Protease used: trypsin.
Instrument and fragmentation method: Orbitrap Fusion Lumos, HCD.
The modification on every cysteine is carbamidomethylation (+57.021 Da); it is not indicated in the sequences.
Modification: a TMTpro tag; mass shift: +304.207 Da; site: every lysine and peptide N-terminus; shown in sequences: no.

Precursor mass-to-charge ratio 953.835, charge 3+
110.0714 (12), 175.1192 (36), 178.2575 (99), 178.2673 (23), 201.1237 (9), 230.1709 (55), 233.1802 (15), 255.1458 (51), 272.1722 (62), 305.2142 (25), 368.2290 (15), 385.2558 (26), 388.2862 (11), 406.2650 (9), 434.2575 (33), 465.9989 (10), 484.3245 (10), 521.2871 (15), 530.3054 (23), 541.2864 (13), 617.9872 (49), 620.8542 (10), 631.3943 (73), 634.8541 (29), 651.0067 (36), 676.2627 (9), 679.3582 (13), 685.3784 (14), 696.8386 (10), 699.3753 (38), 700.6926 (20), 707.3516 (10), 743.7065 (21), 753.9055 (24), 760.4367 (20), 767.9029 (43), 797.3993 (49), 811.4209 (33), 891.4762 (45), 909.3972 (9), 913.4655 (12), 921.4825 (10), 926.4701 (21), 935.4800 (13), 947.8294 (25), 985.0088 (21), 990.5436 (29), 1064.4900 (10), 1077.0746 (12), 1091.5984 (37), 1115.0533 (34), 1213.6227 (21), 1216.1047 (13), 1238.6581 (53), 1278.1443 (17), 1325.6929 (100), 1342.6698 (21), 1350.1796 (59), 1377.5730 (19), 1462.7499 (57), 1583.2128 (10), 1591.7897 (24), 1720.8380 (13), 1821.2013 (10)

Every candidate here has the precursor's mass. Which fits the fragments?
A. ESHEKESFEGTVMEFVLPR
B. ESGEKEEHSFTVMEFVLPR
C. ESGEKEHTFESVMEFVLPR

ESGEKEEHSFTVMEFVLPR (B).

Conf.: almost certain, 99%
Peak assignments:
175.1192 → y1
272.1722 → y2
385.2558 → y3
484.3245 → y4
631.3943 → y5
760.4367 → y6
891.4762 → y7
990.5436 → y8
1091.5984 → y9
1238.6581 → y10
1325.6929 → y11
1462.7499 → y12
1591.7897 → y13
1720.8380 → y14
1077.0746 → y15++
1213.6227 → y18++
434.2575 → b1
521.2871 → b2
707.3516 → b4
634.8541 → b6++
699.3753 → b7++
767.9029 → b8++
811.4209 → b9++
935.4800 → b11++
985.0088 → b12++
1115.0533 → b14++
255.1458 → y2-NH3
368.2290 → y3-NH3
926.4701 → b11-H2O++
406.2650 → a1
679.3582 → a4
947.8294 → precursor-H2O+++
201.1237 → int. TV
110.0714 → imm. H
305.2142 → intact tag